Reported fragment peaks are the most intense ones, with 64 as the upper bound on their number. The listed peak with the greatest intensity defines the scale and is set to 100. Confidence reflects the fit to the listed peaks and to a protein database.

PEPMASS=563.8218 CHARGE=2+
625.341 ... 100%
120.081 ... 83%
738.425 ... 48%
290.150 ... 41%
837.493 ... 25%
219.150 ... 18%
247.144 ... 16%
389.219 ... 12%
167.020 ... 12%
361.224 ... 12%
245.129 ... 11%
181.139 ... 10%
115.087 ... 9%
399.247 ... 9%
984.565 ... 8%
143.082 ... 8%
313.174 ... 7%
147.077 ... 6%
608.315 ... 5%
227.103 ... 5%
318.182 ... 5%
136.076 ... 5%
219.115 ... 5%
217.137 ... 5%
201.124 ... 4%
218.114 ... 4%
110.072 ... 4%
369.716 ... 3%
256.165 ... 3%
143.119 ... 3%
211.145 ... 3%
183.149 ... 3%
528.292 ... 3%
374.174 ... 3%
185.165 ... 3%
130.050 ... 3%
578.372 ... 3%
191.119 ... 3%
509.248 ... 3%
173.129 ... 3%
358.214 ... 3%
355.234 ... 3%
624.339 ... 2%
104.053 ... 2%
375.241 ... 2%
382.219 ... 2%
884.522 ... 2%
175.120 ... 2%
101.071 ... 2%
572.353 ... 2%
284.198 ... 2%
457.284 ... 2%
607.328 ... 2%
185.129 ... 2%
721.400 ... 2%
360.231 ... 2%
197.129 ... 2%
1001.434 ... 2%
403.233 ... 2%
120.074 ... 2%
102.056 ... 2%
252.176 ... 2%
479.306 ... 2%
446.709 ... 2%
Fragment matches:
mz,ion
181.139,y1 +R(+6)
252.176,y2 +A
399.247,y3 +F
528.292,y4 +E
625.341,y5 +P
313.174,y5 2+
738.425,y6 +L
369.716,y6 2+
837.493,y7 +V
984.565,y8 +F
143.082,b2 +AA
290.150,b3 +F
389.219,b4 +V
382.219,y3-NH3
607.328,y5-H2O
608.315,y5-NH3
721.400,y6-NH3
115.087,a2
361.224,a4
183.149,int(LP-CO)
211.145,int(LP)
219.150,int(FV-CO)
227.103,int(PE)
247.144,int(FV)
318.182,int(AFV)
360.231,int(FVL)
374.174,int(PEF)
457.284,int(FVLP)
102.056,E immonium
120.081,F immonium
Peptide call: AAFVLPEFAR(+6) (0.99)
Mods: a heavy SILAC label on R10
Chemical formula: C48[13C]6H81N13O13
Precursor mass error: +1.1 ppm
Protein match: Spermidine synthase (SRM, P19623)
Protein positions: 286-295
Observed mass: 1125.629 Da
Residues whose order the peaks leave open: none

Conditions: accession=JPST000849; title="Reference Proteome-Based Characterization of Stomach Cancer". Taxonomy: Homo sapiens. Sample details: strain: SNU-1; material: cells; health: stomach cancer; fraction: fraction 7. Enzymatic digestion was performed using trypsin. Instrument: Q Exactive (fragmentation by HCD).